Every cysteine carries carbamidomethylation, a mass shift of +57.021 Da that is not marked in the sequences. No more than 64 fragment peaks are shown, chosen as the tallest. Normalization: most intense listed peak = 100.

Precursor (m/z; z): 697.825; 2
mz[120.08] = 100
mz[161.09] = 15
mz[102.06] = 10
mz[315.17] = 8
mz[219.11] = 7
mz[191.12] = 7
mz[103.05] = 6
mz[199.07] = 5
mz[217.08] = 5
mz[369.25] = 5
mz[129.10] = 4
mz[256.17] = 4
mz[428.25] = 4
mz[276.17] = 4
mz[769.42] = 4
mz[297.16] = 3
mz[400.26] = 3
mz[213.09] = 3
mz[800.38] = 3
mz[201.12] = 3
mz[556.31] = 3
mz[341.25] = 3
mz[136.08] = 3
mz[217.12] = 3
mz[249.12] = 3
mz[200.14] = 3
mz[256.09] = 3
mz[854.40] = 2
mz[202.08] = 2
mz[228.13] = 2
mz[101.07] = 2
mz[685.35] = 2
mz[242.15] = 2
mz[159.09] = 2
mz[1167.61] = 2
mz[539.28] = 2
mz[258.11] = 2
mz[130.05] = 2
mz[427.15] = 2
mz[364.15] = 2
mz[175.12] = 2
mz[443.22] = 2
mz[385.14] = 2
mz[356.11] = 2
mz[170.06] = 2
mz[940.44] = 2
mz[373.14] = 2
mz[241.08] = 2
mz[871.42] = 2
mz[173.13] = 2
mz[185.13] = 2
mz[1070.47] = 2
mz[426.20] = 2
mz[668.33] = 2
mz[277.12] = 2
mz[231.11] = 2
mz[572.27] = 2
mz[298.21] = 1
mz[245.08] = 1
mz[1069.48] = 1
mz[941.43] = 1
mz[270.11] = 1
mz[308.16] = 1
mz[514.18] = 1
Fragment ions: 161.09 (y2); 308.16 (y3); 201.12 (b2); 315.17 (b3); 428.25 (b4); 556.31 (b5); 685.35 (b6); 800.38 (b7); 871.42 (b8); 297.16 (b3-H2O); 539.28 (b5-NH3); 668.33 (b6-NH3); 940.44 (b9-H2O); 941.43 (b9-NH3); 1069.48 (b10-H2O); 1070.47 (b10-NH3); 173.13 (a2); 400.26 (a4); 191.12 (FA-CO internal); 199.07 (SE-H2O internal); 200.14 (NL-CO internal); 202.08 (SN internal); 217.08 (SE internal); 219.11 (FA internal); 228.13 (NL internal); 242.15 (LQ internal); 245.08 (ED internal); 249.12 (EF-CO internal); 258.11 (QE internal); 277.12 (EF internal); 364.15 (SEF internal); 373.14 (QED internal); 443.22 (SNLQ internal); 101.07 (Q immonium); 102.06 (E immonium); 120.08 (F immonium)
Call: LSNLQEDASEFAA
Reliability: 99%
Calculated monoisotopic mass: 1393.6361 Da; Backbone bonds with an ion: 9 of 12; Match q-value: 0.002; Observed mass: 1393.635 Da; Specificity: one end was not made by the enzyme; Order taken from the database: L1-S2, S9-E10

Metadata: The biological source of the sample is Synechococcus elongatus PCC 7942 = FACHB-805. The study examines how thylakoid membranes and photosynthetic complexes are formed in the cyanobacterium Synechococcus elongatus PCC 7942. Thylakoid biogenesis was modulated by light: cultures were grown 14 days under growth light or high light, then the high-light culture was moved to low light for 5 days. Thylakoid membrane proteomes were compared across these stages by label-free quantification. Conditions of this sample: strain: PCC 7942; material: isolated thylakoid membranes; genotype: wild type; medium: BG11; treatment: growth light (40 µmol photons m-2 s-1); time: 14 days. Proteins were proteolysed with trypsin. MS instrument: Q Exactive.